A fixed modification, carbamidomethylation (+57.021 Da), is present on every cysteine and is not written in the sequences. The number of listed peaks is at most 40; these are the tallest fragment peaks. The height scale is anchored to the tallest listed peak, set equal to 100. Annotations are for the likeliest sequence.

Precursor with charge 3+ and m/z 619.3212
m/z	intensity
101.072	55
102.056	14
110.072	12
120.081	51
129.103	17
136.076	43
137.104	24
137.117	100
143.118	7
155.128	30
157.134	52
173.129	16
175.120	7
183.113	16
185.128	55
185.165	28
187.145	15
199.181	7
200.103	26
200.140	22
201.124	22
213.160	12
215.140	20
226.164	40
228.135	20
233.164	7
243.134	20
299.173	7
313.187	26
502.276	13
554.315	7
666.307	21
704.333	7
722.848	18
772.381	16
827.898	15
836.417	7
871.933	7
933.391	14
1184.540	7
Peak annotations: 101.072 is Q immonium; 102.056 is E immonium; 120.081 is F immonium; 137.117 is y1-H2O; 155.128 is y1; 157.134 is a2; 185.128 is b2; 185.165 is internal VI-CO; 200.103 is internal AQ; 200.140 is internal QV-CO; 213.160 is internal VI; 226.164 is y2; 228.135 is internal QV; 299.173 is internal AQV; 313.187 is b3; 502.276 is y4; 666.307 is y11(2+); 704.333 is y6; 722.848 is y12(2+); 772.381 is y13(2+); 827.898 is y14-NH3(2+); 836.417 is y14(2+); 871.933 is y15(2+); 1184.540 is y10
Best hit: LAQVIFDK[+8.0142]NDSDFEAK[+8.0142]
Confidence: secure
Calculated mass: 1854.9334 Da; Matched intensity: 72%; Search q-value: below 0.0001; Protein match: Ubiquitin-associated protein 2 (UBAP2, Q5T6F2); Residues: 41-56; Order not shown by the fragments: D7-D10, S11-D12, F13-E14

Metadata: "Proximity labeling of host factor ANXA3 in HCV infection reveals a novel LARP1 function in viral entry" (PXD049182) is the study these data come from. Sample conditions: organism: Homo sapiens; hepatitis C virus; strain: Huh7.5; material: cell lysate streptavidin pull-down; extract: biotinylated proteins, streptavidin enrichment, in-gel trypsin digest. Protease: trypsin. Spectra from Q Exactive, fragmentation method HCD.